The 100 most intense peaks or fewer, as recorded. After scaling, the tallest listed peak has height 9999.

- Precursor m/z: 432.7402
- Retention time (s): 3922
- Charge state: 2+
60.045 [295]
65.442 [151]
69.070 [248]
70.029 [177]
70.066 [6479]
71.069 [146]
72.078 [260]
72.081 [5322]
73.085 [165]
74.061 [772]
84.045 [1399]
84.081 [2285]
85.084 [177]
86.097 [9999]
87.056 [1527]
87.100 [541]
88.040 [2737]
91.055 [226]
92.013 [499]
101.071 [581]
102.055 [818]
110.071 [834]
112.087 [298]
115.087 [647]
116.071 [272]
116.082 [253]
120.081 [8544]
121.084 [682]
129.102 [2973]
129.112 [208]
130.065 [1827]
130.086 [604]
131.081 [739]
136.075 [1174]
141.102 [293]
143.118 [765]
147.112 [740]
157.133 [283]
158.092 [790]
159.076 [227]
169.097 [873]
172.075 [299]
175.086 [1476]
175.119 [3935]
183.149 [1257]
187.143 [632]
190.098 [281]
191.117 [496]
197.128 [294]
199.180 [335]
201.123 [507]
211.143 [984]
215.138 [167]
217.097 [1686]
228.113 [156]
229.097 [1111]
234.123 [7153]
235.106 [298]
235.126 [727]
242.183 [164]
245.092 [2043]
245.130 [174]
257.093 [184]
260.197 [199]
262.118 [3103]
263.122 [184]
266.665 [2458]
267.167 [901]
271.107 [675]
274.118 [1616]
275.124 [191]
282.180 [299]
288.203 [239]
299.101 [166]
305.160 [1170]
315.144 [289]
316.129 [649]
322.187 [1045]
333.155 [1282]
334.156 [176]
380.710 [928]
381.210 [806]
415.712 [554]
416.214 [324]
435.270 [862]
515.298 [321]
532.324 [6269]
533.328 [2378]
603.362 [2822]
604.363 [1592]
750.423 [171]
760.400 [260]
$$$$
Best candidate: NFAPLFR
Confidence in the match: confident, 99%
Next best: nothing close
PTMs: none | Chemical formula: C42H61N11O9 | Calculated mass: 863.4654 Da | Explained intensity: 63% | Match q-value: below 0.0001 | Measured neutral mass: 863.466 Da
Peak assignments: {"175.119": "y1 +R", "322.187": "y2 +F", "435.270": "y3 +L", "532.324": "y4 +P", "266.665": "y4++", "603.362": "y5 +A", "750.423": "y6 +F", "262.118": "b2 +NF", "333.155": "b3 +A", "158.092": "y1-NH3", "515.298": "y4-NH3", "245.092": "b2-NH3", "315.144": "b3-H2O", "316.129": "b3-NH3", "87.056": "a1", "234.123": "a2", "305.160": "a3", "141.102": "int AP-CO", "169.097": "int AP", "183.149": "int PL-CO", "211.143": "int PL", "282.180": "int APL", "70.066": "P immonium", "86.097": "L/I immonium", "112.087": "R-NH3 immonium", "120.081": "F immonium", "129.112": "R immonium", "71.069": "P immonium isotope", "87.100": "L/I immonium isotope", "121.084": "F immonium isotope", "235.126": "a2 isotope", "263.122": "b2 isotope", "267.167": "y4++ isotope", "334.156": "b3 isotope", "533.328": "y4 isotope", "604.363": "y5 isotope"}

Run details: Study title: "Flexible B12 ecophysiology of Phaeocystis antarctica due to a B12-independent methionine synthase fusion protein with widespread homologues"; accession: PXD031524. This one is from Phaeocystis antarctica. Enzyme: trypsin. Note that the instrument was Q Exactive.